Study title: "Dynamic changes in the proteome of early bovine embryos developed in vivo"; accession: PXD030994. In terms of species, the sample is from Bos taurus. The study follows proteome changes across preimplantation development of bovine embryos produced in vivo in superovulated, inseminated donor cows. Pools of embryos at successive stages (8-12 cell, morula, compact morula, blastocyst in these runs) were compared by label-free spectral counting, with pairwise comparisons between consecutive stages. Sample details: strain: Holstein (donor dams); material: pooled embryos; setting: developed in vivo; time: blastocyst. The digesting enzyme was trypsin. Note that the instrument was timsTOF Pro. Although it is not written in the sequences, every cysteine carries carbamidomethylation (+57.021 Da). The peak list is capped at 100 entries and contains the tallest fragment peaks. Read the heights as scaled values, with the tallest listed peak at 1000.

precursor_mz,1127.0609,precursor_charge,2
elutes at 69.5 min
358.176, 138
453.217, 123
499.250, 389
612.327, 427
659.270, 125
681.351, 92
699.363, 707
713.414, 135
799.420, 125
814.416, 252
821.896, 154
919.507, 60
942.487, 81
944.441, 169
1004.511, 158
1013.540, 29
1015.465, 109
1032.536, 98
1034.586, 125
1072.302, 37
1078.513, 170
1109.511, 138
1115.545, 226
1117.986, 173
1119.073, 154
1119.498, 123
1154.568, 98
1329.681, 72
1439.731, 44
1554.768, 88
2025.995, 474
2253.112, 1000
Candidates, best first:
  DLQAALSPGALTTAEAGTGAQGPR	0.90
Mods: none | Calculated mass: 2252.1397 Da | Error: -14.4 ppm | Explained intensity: 39% | Backbone bonds with an ion: 6 of 23 | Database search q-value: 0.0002 | Source protein: RRAD, Ras related glycolysis inhibitor and calcium channel regulator (RRAD, A0AAA9T3J5) | Observed mass: 2252.107 Da
Fragment ions: [(699.363, "b7+"), (612.327, "b6+"), (499.250, "b5+"), (814.416, "y9+"), (1115.545, "y12+"), (1004.511, "y22-NH3++"), (681.351, "b7-H2O+"), (1554.768, "y17+"), (1329.681, "y14+"), (1439.731, "b15+")]